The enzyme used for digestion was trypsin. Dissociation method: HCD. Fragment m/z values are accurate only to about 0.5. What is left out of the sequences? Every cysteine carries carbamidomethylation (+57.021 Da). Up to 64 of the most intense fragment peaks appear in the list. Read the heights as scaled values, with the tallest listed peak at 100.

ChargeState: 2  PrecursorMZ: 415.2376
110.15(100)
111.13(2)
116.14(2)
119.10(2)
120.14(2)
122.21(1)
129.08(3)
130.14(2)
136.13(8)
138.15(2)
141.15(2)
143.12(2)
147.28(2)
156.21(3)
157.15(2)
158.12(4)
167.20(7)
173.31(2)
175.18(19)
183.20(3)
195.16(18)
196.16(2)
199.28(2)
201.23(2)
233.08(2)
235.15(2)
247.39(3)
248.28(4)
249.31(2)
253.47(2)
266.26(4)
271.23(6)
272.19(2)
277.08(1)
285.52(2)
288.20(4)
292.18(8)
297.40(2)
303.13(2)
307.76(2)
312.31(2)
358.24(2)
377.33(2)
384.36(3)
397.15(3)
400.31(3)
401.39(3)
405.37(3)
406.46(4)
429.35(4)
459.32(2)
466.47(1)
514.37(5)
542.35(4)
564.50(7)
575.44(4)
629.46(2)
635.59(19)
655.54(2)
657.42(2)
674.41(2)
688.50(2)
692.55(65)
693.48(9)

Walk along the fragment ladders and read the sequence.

The precursor sits at m/z 415.2376 with charge 2+, so the neutral mass is 828.461 Da.

Reading from the C-terminal end, the y series starts at water plus a proton (19.018):
y1 175.18: +156.16 = R
y3 401.39: +226.21 = a gap consistent with E + P, or L/I + L/I
y4 564.50: +163.11 = Y
y5 635.59: +71.09 = A
y6 692.55: +56.96 = G
Intact peptide (MH+) less the final y ion: 136.92 = H

Beginning at a proton (1.007), read the b ions from the N-terminus:
b2 195.16: +194.15 = a gap consistent with G + H, or P + P
b3 266.26: +71.10 = A
b4 429.35: +163.09 = Y
b5 542.35: +113.00 = L/I
Beyond the last b ion, up to the whole peptide (MH+, less water): 269.11 = a gap consistent with L/I + R

Across the two ladders, b 542.35 to the complement of y 175.18: 112.95 = L/I

Matched peptide: HGAYLIR. Calculated mass: 828.461 Da. Telling L from I takes more than these masses.

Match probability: 99%
Fragment ions: y1 at 175.18, y3 at 401.39, y4 at 564.50, y5 at 635.59, y6 at 692.55, b2 at 195.16, b3 at 266.26, b4 at 429.35, b5 at 542.35, y3-NH3 at 384.36, b3-H2O at 248.28, a2 at 167.20, a5 at 514.37, Y immonium at 136.13, y6 isotope at 693.48